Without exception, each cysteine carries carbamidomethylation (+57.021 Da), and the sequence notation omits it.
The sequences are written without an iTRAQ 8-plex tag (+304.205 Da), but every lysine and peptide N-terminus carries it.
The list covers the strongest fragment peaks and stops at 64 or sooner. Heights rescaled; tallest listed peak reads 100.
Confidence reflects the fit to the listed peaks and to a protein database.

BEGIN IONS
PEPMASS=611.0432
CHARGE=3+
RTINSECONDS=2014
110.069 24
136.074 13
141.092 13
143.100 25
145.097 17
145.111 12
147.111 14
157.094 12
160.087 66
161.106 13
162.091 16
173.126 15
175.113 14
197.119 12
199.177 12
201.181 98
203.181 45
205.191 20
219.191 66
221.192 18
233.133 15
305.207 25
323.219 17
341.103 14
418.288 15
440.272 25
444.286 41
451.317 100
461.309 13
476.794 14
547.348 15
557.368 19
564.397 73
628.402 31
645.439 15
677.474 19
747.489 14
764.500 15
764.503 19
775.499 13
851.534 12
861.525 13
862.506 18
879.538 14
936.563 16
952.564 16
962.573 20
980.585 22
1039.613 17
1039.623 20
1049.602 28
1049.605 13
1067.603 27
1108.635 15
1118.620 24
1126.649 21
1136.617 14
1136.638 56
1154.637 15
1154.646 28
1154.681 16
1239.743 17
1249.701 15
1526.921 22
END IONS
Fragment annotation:
  451.317 y1
  564.397 y2
  677.474 y3
  764.503 y4
  851.534 y5
  476.794 y6²⁺
  1039.623 y7
  461.309 b1
  645.439 b3
  323.219 b3²⁺
  879.538 b5
  440.272 b5²⁺
  980.585 b6
  1067.603 b7
  1154.646 b8
  747.489 y4-NH3
  1239.743 y9-H2O
  557.368 b2-NH3
  628.402 b3-NH3
  861.525 b5-H2O
  862.506 b5-NH3
  962.573 b6-H2O
  1049.605 b7-H2O
  1136.638 b8-H2O
  1249.701 b9-H2O
  1039.613 a7
  1126.649 a8
Proposed peptide: RIAFSTSSLLK, probability 99%
Elemental formula: C69[13C]14H143N21[15N]2O22
Monoisotopic mass: 1830.1188 Da
Measured neutral mass: 1830.108 Da

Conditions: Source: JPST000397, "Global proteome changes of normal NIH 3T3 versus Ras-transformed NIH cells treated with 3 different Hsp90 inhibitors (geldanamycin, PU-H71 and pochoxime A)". The sample was sourced from Mus musculus. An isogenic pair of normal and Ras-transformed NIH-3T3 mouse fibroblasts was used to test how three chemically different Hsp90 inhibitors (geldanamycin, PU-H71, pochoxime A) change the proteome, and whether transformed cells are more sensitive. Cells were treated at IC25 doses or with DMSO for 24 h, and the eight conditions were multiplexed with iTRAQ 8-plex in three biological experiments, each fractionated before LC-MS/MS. Sample details: material: cultured fibroblast cells; time: 24 h treatment; medium: DMEM with 10% fetal bovine serum; mixed in run: normal NIH-3T3 and Ras-transformed NIH-3T3 cells treated with vehicle (DMSO), geldanamycin, PU-H71 or pochoxime A. Enzyme: trypsin. Measured on TripleTOF 5600.